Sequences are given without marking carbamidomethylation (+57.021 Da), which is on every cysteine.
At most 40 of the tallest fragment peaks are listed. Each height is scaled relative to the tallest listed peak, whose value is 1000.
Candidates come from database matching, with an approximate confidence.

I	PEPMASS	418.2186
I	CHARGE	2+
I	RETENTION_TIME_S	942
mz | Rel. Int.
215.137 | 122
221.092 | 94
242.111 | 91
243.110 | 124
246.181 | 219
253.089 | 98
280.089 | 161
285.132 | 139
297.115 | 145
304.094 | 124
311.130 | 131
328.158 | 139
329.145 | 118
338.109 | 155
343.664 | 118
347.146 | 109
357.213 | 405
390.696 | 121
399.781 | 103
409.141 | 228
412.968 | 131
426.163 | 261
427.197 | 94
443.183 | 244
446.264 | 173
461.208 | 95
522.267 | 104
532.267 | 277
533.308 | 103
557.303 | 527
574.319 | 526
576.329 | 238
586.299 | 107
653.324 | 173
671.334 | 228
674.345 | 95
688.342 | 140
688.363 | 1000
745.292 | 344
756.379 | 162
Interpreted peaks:
246.181 y2
446.264 y4
574.319 y5
688.363 y6
357.213 y3-H2O
671.334 y6-NH3
329.145 internal QAE
Leading candidate: FNQAEVK (0.99)
Modifications: none
Monoisotopic mass: 834.4236 Da
Error: -1.1 ppm
Share of listed intensity explained: 34%
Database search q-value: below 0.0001
Measured neutral mass: 834.423 Da

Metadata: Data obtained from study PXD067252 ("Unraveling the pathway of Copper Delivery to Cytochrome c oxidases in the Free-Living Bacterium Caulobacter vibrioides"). Sample origin: Caulobacter vibrioides NA1000. The sample: strain: NA1000; material: whole cells. Protease for the digest: trypsin. Recorded on timsTOF Pro.